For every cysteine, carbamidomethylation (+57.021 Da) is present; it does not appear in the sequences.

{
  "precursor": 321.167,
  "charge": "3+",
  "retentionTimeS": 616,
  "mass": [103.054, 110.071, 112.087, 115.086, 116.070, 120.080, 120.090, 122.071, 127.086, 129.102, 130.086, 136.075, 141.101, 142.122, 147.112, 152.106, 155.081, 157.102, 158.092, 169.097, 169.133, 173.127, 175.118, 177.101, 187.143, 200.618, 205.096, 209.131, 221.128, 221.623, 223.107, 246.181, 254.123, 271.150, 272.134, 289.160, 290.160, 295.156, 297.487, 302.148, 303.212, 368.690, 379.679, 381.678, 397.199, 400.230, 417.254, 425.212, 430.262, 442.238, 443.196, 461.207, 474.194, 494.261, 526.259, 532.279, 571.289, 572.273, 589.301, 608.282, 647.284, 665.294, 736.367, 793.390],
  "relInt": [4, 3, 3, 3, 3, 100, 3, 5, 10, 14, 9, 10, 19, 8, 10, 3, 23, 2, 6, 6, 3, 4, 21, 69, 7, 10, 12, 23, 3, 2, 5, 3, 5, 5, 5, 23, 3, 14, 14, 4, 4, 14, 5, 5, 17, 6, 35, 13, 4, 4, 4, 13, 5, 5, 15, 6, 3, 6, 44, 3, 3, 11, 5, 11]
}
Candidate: APGFGDNRK (confident)
PTMs: none
Chemical formula: C41H64N14O13
Intensity explained: 70%
Bond coverage: 8 of 8
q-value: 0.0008
Protein: Chaperone ATPase (DASC09_038760, A0AAV5QPB2)
Protein positions: 299-307
Order not fixed by the main ion series: none
Peak identities:
112.087	immonium R-NH3
120.080	immonium F
127.086	internal-PG-CO
129.102	y1-H2O
130.086	y1-NH3
141.101	a2
147.112	y1
155.081	internal-PG
169.097	b2
177.101	internal-GF-CO
200.618	y3-NH3++
205.096	internal-GF
209.131	y3++
271.150	internal-NR
295.156	y5++
297.487	y8+++
302.148	internal-PGF
303.212	y2
368.690	y6++
397.199	y7++
400.230	y3-NH3
417.254	y3
443.196	internal-GDNR
474.194	internal-PGFGD
532.279	y4
571.289	y5-H2O
572.273	y5-NH3
589.301	y5
736.367	y6
793.390	y7

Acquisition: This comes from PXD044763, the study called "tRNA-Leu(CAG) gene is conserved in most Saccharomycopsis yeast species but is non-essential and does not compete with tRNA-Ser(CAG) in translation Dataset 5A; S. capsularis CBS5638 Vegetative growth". Organism: Saccharomycopsis capsularis. Recorded for this sample: strain: CBS5638; material: cells; time: 3 days (vegetative growth); medium: YPD agar. Digestion: trypsin. Data were collected with HCD fragmentation on Q Exactive.